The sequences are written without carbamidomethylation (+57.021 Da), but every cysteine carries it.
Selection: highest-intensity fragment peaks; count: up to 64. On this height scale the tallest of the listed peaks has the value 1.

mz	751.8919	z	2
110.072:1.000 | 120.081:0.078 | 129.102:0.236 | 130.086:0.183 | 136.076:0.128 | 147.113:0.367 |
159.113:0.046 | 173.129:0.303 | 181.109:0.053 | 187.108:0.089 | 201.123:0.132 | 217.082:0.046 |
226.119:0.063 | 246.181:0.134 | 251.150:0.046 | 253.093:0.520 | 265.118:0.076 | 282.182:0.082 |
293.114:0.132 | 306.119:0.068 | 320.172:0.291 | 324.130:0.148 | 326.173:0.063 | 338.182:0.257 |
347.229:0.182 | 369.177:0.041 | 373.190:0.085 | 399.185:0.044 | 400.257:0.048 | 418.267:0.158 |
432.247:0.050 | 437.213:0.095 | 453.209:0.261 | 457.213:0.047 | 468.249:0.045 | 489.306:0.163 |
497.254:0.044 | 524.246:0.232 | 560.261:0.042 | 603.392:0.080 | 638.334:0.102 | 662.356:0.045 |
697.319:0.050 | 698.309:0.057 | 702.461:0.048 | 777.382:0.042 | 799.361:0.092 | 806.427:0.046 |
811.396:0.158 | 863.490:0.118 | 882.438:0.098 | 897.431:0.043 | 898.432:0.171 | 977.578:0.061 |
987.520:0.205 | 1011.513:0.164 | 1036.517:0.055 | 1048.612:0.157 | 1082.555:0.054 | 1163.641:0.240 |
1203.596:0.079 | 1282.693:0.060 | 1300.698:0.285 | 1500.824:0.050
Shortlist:
1. VSISEPLDMVDAVK - 99%
Elemental formula: C65H111N15O23S
Cleavages seen: 8 of 13
Precursor neutral mass: 1501.769 Da
Residues whose order the peaks leave open: V1-S2, S4-E5, P6-L7, M9-V10, D11-A12
Interpreted peaks: 129.102 -> y1-H2O; 130.086 -> y1-NH3; 147.113 -> y1; 159.113 -> a2; 187.108 -> b2; 246.181 -> y2; 282.182 -> b3-H2O; 432.247 -> y4; 662.356 -> y6; 777.382 -> y7; 987.520 -> y9; 1203.596 -> y11

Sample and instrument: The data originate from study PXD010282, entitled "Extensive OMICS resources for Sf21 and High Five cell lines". The study covers Spodoptera frugiperda and Trichoplusia ni. Sample details: strain: Sf21; material: cells; extract: tryptic peptides, high pH reversed-phase prefractionated; method: MaxQuant Andromeda peak list, HCD FTMS. Digested with trypsin. These are deconvoluted peaks, so an ion of higher charge, the precursor included, can appear at its 1+ m/z.